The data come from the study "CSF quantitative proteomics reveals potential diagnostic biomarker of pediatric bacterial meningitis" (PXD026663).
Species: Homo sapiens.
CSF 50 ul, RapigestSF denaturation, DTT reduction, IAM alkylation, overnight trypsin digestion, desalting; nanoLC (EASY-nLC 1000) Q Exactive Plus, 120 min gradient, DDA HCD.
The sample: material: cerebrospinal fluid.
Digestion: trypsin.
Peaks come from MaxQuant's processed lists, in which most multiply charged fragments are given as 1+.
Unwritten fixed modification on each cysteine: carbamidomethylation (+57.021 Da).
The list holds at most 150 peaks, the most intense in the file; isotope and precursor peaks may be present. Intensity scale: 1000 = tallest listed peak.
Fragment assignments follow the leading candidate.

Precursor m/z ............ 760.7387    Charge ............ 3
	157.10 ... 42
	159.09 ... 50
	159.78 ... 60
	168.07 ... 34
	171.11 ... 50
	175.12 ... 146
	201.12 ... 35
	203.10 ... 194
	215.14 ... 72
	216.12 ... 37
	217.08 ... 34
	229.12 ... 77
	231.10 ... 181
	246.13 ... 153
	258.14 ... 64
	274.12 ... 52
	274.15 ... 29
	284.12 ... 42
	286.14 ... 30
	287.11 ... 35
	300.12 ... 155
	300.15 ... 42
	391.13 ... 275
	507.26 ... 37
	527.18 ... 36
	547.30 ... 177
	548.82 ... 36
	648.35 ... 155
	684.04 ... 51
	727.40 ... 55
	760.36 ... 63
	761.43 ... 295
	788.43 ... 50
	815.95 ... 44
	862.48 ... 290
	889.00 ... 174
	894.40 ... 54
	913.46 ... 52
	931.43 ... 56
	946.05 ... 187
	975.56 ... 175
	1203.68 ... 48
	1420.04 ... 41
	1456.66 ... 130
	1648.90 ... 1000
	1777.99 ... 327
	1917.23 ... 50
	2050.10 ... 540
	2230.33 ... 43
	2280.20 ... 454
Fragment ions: 175.12 y1 +R, 547.30 y4 +PFQ, 274.15 y4²⁺, 648.35 y5 +T, 862.48 y7 +TI, 975.56 y8 +L, 1648.90 y14, 889.00 y15²⁺ +K, 2050.10 y17 +CI, 684.04 y17³⁺, 231.10 b2 +TE, 391.13 b3 +C, 815.95 y14-H2O²⁺, 203.10 a2, 2280.20 precursor, 215.14 LT internal, 246.13 CI-CO internal, 274.12 CI internal
ID: TECIKPVVQEVLTITPFQR + a sodium ion in place of a proton (+21.982 Da) (site open) (confidence 0.90)
From protein: Complement component C6 (C6, P13671)
Position in protein: 702-720
Organism: Homo sapiens
Precursor neutral mass: 2279.194 Da